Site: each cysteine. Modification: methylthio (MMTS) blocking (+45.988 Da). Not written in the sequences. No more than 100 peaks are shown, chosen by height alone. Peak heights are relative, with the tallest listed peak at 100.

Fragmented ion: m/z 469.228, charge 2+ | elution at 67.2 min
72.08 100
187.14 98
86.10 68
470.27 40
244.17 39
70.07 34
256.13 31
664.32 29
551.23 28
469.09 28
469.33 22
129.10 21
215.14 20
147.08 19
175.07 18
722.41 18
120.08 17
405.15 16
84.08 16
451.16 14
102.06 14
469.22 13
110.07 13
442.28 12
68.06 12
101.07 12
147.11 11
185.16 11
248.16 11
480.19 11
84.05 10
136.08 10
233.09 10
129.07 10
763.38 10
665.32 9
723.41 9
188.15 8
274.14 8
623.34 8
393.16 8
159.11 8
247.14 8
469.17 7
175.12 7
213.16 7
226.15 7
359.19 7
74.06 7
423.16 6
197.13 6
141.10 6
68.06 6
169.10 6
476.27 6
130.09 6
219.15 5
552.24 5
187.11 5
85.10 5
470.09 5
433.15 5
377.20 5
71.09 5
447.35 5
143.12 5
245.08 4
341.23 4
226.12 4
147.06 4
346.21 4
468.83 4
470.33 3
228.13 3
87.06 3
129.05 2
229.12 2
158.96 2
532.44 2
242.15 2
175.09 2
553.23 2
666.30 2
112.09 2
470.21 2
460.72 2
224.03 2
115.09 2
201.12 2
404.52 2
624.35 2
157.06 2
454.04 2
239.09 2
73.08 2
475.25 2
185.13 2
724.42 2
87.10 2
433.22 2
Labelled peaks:
y1 +K 147.11
y2 +P 244.17
y3 +C 393.16
y4 +S 480.19
y5 +A 551.23
y6 +L 664.32
y7 +V 763.38
b2 +SS 175.07
b3 +V 274.14
y1-H2O 129.10
y1-NH3 130.09
y2-H2O 226.15
b2-H2O 157.06
b3-H2O 256.13
a2 147.08
prec-NH3++ 460.72
int SV-CO 159.11
int SV-H2O 169.10
int LA 185.13
int VL-CO 185.16
int SV 187.11
int VL 213.16
Imm-P 70.07
Imm-V 72.08
Imm-K-NH3 84.08
Imm-L/I 86.10
Imm-V iso1 73.08
Imm-L/I iso1 87.10
y5 iso1 552.24
y6 iso1 665.32
Sequence: SSVLASCPK
Probability correct: 99%
Chemical formula: C38H68N10O13S2
Explained intensity: 46%
Backbone bonds with an ion: 7 of 8
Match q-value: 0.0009
Species: Homo sapiens
Observed mass: 936.441 Da
Specificity: one end was not made by the enzyme

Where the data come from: Origin (species): Homo sapiens. Conditions of this sample: strain: HEK293T; material: cells (anti-FLAG immunoprecipitate); time: 48 h after transfection; extract: glycine eluate, trypsin digest. Peptides were produced with trypsin as the protease. MS instrument: Q Exactive | fragmentation: HCD.